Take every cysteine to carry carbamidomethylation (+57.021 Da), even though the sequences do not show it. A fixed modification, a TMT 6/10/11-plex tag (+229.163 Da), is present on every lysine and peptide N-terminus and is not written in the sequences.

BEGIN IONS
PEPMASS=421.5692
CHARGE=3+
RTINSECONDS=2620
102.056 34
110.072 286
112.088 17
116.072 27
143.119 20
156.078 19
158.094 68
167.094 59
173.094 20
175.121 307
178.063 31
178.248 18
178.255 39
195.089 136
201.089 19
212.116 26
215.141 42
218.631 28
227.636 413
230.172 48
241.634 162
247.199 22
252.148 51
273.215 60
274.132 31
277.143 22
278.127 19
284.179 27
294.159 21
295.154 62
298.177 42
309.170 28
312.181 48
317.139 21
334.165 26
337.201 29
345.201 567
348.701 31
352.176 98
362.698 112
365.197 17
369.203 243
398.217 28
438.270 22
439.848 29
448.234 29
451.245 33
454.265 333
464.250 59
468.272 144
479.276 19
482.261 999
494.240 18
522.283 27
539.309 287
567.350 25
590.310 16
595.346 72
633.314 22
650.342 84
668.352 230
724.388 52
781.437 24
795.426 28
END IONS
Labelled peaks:
175.121: y1
312.181: y2
369.203: y3
468.272: y4
539.309: y5
668.352: y6
781.437: y7
345.201: b1
482.261: b2
241.634: b2^2+
595.346: b3
298.177: b3^2+
724.388: b4
362.698: b4^2+
795.426: b5
398.217: b5^2+
158.094: y1-NH3
295.154: y2-NH3
352.176: y3-NH3
451.245: y4-NH3
522.283: y5-NH3
650.342: y6-H2O
464.250: b2-H2O
454.265: a2
567.350: a3
167.094: int. GH-CO
173.094: int. EA-CO
195.089: int. GH
201.089: int. EA
294.159: int. VGH
365.197: int. AVGH
102.056: E immonium
110.072: H immonium
112.088: R-NH3 immonium
230.172: tag ion
Candidate peptides: {"DHLEAVGHR": "very high"}
Mods: only the fixed ones
Matched intensity: 80%
Cleavages seen: 8 of 8
Protein match: Filamentation induced by cAMP protein Fic (Dhaf_0086, B8FY50)
Protein positions: 132-140
Protein's organism: Desulfitobacterium hafniense
Neutral mass: 1261.686 Da
Residues the ladder does not order: none

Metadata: The sample originates from Desulfitobacterium hafniense DCB-2. The proteins were cleaved with trypsin. Acquisition: HCD on Orbitrap Fusion Lumos.